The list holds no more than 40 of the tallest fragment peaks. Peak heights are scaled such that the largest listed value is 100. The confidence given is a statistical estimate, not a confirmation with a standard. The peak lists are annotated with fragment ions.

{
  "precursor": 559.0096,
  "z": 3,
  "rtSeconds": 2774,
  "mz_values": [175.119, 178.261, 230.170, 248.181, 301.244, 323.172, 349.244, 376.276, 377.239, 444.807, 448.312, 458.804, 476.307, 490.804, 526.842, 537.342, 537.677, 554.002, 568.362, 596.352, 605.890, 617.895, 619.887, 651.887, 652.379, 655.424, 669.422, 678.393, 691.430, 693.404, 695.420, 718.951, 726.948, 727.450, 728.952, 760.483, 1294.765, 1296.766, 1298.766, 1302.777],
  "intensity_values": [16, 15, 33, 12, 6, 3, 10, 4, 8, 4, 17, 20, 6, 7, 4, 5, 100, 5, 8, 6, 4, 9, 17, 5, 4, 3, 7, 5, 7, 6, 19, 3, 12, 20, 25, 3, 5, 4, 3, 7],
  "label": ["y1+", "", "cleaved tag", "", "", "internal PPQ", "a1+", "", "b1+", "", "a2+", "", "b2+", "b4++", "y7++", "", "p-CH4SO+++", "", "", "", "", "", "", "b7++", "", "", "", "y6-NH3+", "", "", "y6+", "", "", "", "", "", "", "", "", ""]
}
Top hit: [TMT6plex]-FVM[Oxidation]K[TMT6plex]PPQVVR
Chance of being right: 99%
Molecular formula: C72[13C]8H133N17[15N]2O17S | Monoisotopic mass: 1674.0057 Da | Mass error: +0.8 ppm | Matched intensity: 51% | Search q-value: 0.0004

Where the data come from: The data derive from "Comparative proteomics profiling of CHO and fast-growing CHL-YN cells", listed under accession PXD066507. The sample was taken from Cricetulus griseus. Recorded for this sample: tmt channels: CHO-K1-IgG cells, CHL-YN-IgG cells, lung tissue (triplicates); fraction: 23. Cleavage enzyme: trypsin. Note that the data were acquired on Orbitrap Fusion Lumos with HCD fragmentation.